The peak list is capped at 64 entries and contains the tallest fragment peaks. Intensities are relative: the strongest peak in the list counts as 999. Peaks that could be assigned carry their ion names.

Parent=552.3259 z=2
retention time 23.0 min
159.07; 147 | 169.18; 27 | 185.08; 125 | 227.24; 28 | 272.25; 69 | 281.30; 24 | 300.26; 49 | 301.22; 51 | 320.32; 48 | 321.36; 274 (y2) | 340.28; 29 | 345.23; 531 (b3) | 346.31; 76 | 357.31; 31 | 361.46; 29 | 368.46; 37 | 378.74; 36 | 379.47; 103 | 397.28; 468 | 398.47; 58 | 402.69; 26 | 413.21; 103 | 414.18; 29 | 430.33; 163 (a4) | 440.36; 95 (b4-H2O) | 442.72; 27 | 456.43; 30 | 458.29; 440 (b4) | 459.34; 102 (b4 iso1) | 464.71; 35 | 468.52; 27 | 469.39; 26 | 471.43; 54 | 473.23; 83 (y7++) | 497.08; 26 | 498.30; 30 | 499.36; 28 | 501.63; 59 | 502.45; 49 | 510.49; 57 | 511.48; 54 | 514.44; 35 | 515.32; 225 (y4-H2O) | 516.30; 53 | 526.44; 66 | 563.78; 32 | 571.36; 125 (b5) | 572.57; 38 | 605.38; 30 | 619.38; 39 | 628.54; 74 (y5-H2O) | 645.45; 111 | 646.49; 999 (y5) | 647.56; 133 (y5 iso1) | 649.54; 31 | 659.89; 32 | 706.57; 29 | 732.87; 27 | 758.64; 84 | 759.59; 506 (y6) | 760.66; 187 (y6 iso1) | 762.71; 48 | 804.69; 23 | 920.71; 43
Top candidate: TGWIIPDR[Label:13C(6)15N(4)]K[Label:13C(6)15N(2)] (99%)
Mods: a heavy SILAC label on R8 and a heavy SILAC label on K9
Formula: C38[13C]12H80N8[15N]6O13
Precursor error: +10.7 ppm
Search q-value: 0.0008
Residues the ladder does not order: T1-G2, P6-D7, R8-K9

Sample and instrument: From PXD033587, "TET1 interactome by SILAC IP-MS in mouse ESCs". The sample material stems from Mus musculus. Recorded for this sample: material: embryonic stem cells; silac mix: empty vector IP (light) vs Tet1 FLAG IP (heavy). Proteins were subjected to digestion with trypsin. Peptides were fragmented with CID and the spectra were recorded on LTQ Orbitrap Velos. Low-resolution MS/MS; allow 0.5 m/z on fragment masses.